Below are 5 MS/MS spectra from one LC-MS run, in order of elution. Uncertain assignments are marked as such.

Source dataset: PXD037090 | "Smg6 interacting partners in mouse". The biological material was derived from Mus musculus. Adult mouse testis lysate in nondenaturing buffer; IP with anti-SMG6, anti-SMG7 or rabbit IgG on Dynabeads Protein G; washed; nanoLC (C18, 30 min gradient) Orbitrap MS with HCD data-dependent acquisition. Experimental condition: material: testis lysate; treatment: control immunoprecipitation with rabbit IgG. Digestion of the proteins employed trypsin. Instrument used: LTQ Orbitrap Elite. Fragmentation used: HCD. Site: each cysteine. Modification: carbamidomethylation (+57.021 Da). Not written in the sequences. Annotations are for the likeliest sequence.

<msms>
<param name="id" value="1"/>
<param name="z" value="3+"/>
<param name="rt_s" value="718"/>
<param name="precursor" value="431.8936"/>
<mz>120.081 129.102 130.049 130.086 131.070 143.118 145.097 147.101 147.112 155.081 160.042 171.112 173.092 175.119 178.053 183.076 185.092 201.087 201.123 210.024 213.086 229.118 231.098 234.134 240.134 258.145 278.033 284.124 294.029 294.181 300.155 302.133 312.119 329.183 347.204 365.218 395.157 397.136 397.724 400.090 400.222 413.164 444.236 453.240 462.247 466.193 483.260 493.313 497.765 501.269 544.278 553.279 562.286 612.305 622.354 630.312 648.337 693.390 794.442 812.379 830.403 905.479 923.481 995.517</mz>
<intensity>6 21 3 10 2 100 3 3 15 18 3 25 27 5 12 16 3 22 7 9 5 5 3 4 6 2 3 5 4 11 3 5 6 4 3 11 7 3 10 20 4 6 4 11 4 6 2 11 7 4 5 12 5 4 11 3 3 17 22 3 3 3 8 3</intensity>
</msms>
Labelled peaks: no assignments
Possible identities: unknown
Precursor neutral mass: 1292.659 Da

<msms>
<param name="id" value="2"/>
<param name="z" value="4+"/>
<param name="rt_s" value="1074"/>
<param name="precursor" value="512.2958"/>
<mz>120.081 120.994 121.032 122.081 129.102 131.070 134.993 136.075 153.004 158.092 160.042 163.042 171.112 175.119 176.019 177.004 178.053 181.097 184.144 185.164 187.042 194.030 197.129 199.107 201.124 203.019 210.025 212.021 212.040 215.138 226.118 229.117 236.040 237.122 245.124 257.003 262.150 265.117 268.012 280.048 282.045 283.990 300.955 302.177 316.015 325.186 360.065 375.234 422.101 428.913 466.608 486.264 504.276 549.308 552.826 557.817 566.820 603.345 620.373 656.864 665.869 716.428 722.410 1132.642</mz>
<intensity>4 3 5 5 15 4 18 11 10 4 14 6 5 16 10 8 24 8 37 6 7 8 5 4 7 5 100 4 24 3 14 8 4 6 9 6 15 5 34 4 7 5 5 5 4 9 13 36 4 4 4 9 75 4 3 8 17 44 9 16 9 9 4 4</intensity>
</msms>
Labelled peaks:
m/z 175.119: y(1)
m/z 262.150: y(2)
m/z 504.276: y(4)
m/z 603.345: y(5)
m/z 302.177: y(5)²⁺
m/z 716.428: y(6)
m/z 265.117: b(2)
m/z 620.373: b(5)
m/z 1132.642: b(10)
m/z 566.820: b(10)²⁺
m/z 665.869: b(12)²⁺
m/z 722.410: b(13)²⁺
m/z 158.092: y(1)-NH3
m/z 245.124: y(2)-NH3
m/z 486.264: y(4)-H2O
m/z 557.817: b(10)-H2O²⁺
m/z 656.864: b(12)-H2O²⁺
m/z 237.122: a(2)
m/z 325.186: int VPQ
m/z 136.075: imm. Y
Possible identities: {"YTKKVPQVSTPTLVE[Methyl]VSR": "speculative, 25%", "something unlisted": "fair, 75%"}
Precursor neutral mass: 2045.154 Da

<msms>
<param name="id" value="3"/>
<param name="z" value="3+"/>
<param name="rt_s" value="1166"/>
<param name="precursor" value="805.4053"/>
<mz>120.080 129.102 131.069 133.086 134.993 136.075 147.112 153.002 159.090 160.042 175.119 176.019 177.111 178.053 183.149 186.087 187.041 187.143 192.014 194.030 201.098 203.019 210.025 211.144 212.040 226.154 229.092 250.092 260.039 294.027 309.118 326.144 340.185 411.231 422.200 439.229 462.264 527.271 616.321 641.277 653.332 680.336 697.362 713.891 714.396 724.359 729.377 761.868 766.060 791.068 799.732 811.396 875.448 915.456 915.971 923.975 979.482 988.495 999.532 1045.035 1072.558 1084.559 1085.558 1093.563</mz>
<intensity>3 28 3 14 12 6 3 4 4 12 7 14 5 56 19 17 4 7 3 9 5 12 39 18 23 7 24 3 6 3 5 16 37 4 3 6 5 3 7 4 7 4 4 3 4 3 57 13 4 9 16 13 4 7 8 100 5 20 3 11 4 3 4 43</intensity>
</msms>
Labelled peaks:
m/z 175.119: y(1)
m/z 462.264: y(4)
m/z 680.336: y(12)²⁺
m/z 761.868: y(13)²⁺
m/z 811.396: y(14)²⁺
m/z 875.448: y(15)²⁺
m/z 923.975: y(16)²⁺
m/z 988.495: y(17)²⁺
m/z 1045.035: y(18)²⁺
m/z 1093.563: y(19)²⁺
m/z 729.377: y(19)³⁺
m/z 229.092: b(2)
m/z 326.144: b(3)
m/z 439.229: b(4)
m/z 527.271: y(9)-NH3²⁺
m/z 915.456: y(16)-NH3²⁺
m/z 979.482: y(17)-H2O²⁺
m/z 1084.559: y(19)-H2O²⁺
m/z 309.118: b(3)-NH3
m/z 422.200: b(4)-NH3
m/z 201.098: a(2)
m/z 411.231: a(4)
m/z 799.732: parent-NH3³⁺
m/z 340.185: int PLE
m/z 136.075: imm. Y
Possible identities: {"[Carbamyl]-GQPLEPKVYTMGPPREELSSR": "fair, 80%", "something unlisted": "speculative, 20%"}
Precursor neutral mass: 2413.194 Da

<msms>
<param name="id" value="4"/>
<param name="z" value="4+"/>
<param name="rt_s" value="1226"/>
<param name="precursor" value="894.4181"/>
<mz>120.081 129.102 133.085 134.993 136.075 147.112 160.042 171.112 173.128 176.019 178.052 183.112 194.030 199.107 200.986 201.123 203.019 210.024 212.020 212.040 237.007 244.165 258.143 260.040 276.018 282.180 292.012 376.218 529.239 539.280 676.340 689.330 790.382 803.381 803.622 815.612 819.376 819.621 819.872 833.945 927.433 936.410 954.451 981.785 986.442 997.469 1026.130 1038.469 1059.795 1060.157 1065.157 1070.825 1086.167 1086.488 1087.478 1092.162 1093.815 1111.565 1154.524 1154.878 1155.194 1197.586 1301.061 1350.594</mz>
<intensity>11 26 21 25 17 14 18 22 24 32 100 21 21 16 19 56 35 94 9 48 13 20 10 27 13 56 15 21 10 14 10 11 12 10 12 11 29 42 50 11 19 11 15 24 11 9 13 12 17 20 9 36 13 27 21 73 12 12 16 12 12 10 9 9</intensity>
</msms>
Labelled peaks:
m/z 147.112: y(1)
m/z 376.218: y(3)
m/z 539.280: y(4)
m/z 676.340: y(5)
m/z 790.382: y(6)
m/z 927.433: y(7)
m/z 1111.565: y(9)
m/z 689.330: y(11)²⁺
m/z 986.442: y(16)²⁺
m/z 1026.130: y(25)³⁺
m/z 1092.162: y(27)³⁺
m/z 819.376: y(27)⁴⁺
m/z 201.123: b(2)
m/z 129.102: y(1)-H2O
m/z 258.143: y(2)-NH3
m/z 803.381: y(13)-H2O²⁺
m/z 183.112: b(2)-H2O
m/z 282.180: b(3)-H2O
m/z 173.128: a(2)
m/z 120.081: imm. F
m/z 136.075: imm. Y
m/z 819.621: y(27)⁴⁺ iso1
m/z 819.872: y(27)⁴⁺ iso2
Possible identities: {"LSVPTSEWQRGDVFTCSVM[Oxidation]HEALHNHYTQK picked at isotope +1": "fair, 75%", "LSVPTSEWQ[Deamidated]RGDVFTCSVM[Oxidation]HEALHNHYTQK": "speculative, 15%", "something unlisted": "speculative, 10%"}
A deamidated peptide is hard to tell from a heavier isotope of the unmodified one.
Precursor neutral mass: 3573.643 Da (M+1 peak)

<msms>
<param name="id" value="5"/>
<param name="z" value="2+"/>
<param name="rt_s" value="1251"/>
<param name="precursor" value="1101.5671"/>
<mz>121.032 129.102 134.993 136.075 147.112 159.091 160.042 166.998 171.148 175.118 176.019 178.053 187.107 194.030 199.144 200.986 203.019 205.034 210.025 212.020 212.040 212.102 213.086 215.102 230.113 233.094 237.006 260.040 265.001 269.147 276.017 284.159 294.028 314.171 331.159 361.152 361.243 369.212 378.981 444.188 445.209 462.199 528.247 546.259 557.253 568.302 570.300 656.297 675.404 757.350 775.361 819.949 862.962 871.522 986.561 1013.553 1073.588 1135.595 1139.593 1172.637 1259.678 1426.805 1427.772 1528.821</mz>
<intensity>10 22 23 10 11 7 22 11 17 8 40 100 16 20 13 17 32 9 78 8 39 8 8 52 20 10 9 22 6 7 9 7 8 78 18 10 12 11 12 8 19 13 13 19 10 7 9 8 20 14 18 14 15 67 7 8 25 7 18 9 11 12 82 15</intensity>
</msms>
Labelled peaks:
m/z 147.112: y(1)
m/z 361.243: y(3)
m/z 675.404: y(7)
m/z 871.522: y(9)
m/z 986.561: y(10)
m/z 1073.588: y(11)
m/z 1172.637: y(12)
m/z 1259.678: y(13)
m/z 1427.772: y(15)
m/z 1528.821: y(16)
m/z 215.102: b(2)
m/z 314.171: b(3)
m/z 445.209: b(4)
m/z 546.259: b(5)
m/z 775.361: b(7)
m/z 129.102: y(1)-H2O
m/z 528.247: b(5)-H2O
m/z 656.297: b(6)-H2O
m/z 757.350: b(7)-H2O
m/z 187.107: a(2)
m/z 171.148: int VV-CO
m/z 199.144: int VV
m/z 212.102: int TQ-H2O
m/z 213.086: int DP
m/z 230.113: int TQ
m/z 233.094: int MT
m/z 331.159: int TQT
m/z 361.152: int MTQ
m/z 462.199: int MTQT
m/z 557.253: int PASVSD
Possible identities: {"DVVMTQTPASVSDPVGGTVTIK": "fair, 75%", "something unlisted": "speculative, 25%"}
Precursor neutral mass: 2201.120 Da